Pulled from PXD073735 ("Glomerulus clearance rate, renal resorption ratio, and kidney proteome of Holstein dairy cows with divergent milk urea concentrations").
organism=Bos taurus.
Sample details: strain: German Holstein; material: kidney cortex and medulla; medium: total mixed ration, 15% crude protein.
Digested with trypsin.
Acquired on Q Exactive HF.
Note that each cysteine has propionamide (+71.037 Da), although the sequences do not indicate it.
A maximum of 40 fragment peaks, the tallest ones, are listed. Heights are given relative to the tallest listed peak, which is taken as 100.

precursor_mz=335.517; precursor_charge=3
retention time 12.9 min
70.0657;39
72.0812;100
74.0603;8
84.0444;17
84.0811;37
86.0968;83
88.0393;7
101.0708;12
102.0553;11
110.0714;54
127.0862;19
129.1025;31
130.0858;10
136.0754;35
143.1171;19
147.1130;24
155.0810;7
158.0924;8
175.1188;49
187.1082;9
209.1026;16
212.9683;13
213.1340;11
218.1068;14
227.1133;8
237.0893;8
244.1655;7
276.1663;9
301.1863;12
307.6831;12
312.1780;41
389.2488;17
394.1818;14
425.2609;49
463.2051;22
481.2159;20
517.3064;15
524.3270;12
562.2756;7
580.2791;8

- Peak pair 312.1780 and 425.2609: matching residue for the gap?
  Delta = 113.0829; match: leucine or isoleucine (L/I) (residue mass 113.0841).

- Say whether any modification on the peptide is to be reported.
  No reportable modification.

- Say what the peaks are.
  72.08 [imm. V]; 84.04 [imm. Q-NH3]; 86.10 [imm. L/I]; 101.07 [imm. Q]; 110.07 [imm. H]; 158.09 [y1-NH3]; 175.12 [y1]; 187.11 [internal SV]; 209.10 [b2]; 213.13 [y3(2+)]; 312.18 [y2]; 394.18 [b4]; 425.26 [y3]; 463.21 [b5-H2O]; 481.22 [b5]; 524.33 [y4]; 562.28 [b6-H2O]; 580.28 [b6]

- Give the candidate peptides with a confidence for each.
  HAQGSVLHR (near certain, 99%)